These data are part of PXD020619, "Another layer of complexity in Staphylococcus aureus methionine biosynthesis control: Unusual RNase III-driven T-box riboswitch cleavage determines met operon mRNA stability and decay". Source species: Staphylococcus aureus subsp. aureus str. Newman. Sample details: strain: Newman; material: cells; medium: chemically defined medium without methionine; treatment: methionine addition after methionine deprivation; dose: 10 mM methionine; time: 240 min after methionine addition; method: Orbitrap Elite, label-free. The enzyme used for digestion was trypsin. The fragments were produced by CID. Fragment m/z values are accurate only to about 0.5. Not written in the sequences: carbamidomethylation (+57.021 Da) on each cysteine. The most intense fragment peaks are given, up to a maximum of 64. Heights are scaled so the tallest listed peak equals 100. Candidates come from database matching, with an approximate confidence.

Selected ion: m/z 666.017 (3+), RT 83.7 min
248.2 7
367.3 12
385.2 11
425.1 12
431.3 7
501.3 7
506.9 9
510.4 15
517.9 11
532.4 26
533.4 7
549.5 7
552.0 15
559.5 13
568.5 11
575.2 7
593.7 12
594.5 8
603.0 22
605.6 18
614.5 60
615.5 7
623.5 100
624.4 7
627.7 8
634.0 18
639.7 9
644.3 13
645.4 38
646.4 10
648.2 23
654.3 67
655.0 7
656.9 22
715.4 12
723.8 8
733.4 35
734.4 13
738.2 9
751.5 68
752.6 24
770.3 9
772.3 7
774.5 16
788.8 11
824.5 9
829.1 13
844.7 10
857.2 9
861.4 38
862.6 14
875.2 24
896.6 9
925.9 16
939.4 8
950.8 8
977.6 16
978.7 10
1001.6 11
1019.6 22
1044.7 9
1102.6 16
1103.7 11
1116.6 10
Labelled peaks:
mz,ion
248.2,y2 +TK
385.2,y3 +H
532.4,y4 +F
645.4,y5 +L
774.5,y6 +E
861.4,y7 +S
431.3,y7++
1019.6,y9 +GT
510.4,y9++
623.5,y11++ +PE
738.2,y14++ +ASA
788.8,y15++ +T
634.0,y18+++ +PIL
751.5,b8
425.1,b9++ +P
977.6,b10 +E
517.9,b11++ +G
568.5,b12++ +T
875.2,b17++
925.9,b18++ +T
367.3,y3-H2O
1001.6,y9-H2O
501.3,y9-H2O++
614.5,y11-H2O++
559.5,b12-H2O++
603.0,b13-H2O++
533.4,y4 M+1
646.4,y5 M+1
752.6,b8 M+1
862.6,y7 M+1
978.7,b10 M+1
Top candidate: PPILTASAPEGTSELFHTK (secure, 99%)
Calculated monoisotopic mass: 1995.0313 Da
Bonds covered: 14 of 18
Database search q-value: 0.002
Measured neutral mass: 1995.029 Da